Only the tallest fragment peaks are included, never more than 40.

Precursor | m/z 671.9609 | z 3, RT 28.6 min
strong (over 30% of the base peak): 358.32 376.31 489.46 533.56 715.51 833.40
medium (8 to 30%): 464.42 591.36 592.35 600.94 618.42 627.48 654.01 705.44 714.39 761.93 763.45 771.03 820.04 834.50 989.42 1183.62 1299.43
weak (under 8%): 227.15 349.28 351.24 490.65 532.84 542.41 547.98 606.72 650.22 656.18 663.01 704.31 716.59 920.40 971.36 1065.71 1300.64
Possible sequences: {"(tmt)-S(ph)C(cam)FESS(ph)PDPELK(tmt)": "98%"}
Calculated monoisotopic mass: 2012.8609 Da
Share of listed intensity explained: 64%
Bonds covered: 8 of 11
From protein: Serine/arginine repetitive matrix protein 2 (SRRM2, Q9UQ35)
Protein's organism: Homo sapiens
Measured neutral mass: 2012.861 Da
Order taken from the database: S1-F3, P7-D8
Fragment matches: 358.32 is y1-H2O or y4(2+), 376.31 is y1, 464.42 is y6(2+), 489.46 is y2, 490.65 is y2 isotope, 542.41 is y8-H3PO4(2+), 547.98 is y7(2+), 591.36 is y8(2+), 606.72 is y9-H3PO4(2+), 618.42 is y3, 656.18 is y9(2+), 704.31 is b3, 714.39 is b10-H3PO4(2+), 715.51 is y4, 716.59 is y4 isotope, 763.45 is b10(2+), 771.03 is b11-H3PO4(2+), 820.04 is b11(2+), 833.40 is b4, 834.50 is b4 isotope, 920.40 is b5, 989.42 is b6-H3PO4, 1299.43 is b8

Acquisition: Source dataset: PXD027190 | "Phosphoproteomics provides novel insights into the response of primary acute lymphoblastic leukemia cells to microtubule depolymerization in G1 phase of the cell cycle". organism=Homo sapiens. Sample details: strain: ALL-5 primary acute lymphoblastic leukemia cells; material: cells (G1 phase, elutriated); health: acute lymphoblastic leukemia; medium: Iscove's Modified Dulbecco's Medium with supplements; extract: phosphopeptide enriched (TiO2 and Fe-NTA). Protein digestion was performed with trypsin. The instrument was Orbitrap Fusion Lumos. MS2 resolution: low (0.5 m/z tolerance).